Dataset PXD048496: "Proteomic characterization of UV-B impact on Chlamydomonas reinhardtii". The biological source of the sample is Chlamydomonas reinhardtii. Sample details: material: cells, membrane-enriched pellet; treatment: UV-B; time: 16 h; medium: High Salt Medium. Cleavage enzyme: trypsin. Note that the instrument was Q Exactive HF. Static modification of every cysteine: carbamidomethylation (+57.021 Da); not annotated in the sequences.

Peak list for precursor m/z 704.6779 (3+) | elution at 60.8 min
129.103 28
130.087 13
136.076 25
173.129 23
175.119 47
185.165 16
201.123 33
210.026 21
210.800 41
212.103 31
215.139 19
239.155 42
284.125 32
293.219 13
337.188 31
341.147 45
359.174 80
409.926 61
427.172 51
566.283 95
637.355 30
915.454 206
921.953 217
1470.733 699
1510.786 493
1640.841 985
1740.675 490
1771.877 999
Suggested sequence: GDPAMGLPADDEAREIWLR [good]
Molecular formula: C91H142N26O30S; Mass error: +0.6 ppm; Matched intensity: 62%; Bond coverage: 5 of 18; Source protein: Alanine--tRNA ligase (CHLRE_02g143200v5, A0A2K3E3Y9); Taxon: Chlamydomonas reinhardtii; Stretches of unproven order: G1-P3, G6-L7, P8-L18
Labelled peaks: 175.119 y1 | 284.125 internal-DPA | 341.147 b4 | 921.953 y16^2 | 1470.733 y12 | 1640.841 y14 | 1771.877 y15